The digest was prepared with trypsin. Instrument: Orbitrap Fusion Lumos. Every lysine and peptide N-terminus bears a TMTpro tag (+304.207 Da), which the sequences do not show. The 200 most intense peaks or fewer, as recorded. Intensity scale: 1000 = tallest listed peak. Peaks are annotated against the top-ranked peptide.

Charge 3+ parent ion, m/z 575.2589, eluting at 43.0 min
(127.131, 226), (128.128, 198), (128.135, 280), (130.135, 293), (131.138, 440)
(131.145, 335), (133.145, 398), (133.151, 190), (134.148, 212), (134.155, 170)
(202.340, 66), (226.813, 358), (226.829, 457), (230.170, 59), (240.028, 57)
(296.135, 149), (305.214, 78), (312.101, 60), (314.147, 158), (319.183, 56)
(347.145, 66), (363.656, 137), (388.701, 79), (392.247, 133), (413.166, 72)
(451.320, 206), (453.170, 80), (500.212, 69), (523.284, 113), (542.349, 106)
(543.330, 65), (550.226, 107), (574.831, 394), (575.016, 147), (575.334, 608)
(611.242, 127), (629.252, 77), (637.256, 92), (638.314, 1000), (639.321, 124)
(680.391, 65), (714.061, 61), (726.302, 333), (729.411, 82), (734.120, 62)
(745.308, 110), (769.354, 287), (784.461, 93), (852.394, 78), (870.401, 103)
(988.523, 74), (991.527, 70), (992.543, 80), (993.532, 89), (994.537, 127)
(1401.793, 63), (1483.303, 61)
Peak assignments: 314.147 y3 | 500.212 y5 | 629.252 y6 | 726.302 y7 | 363.656 y7++ | 392.247 b1 | 523.284 b2 | 638.314 b3 | 769.354 b4 | 870.401 b5 | 296.135 y3-H2O | 611.242 y6-H2O | 852.394 b5-H2O | 413.166 internal PEGE | 453.170 internal EGEH | 550.226 internal PEGEH | 637.256 internal PEGEHS | 305.214 cleaved tag | 127.131 reporter | 128.128 reporter | 128.135 reporter | 130.135 reporter | 131.138 reporter | 131.145 reporter | 133.145 reporter | 133.151 reporter | 134.148 reporter | 134.155 reporter | 639.321 b3 isotope
Top hit: SMDMTQPEGEHSA (99%)
PTMs: only the fixed ones | Molecular formula: C63[13C]7H111N17[15N]2O27S2 | Calculated mass: 1722.7514 Da | Explained intensity: 61% | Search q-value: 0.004 | Order taken from the database: G9-E10, H11-A13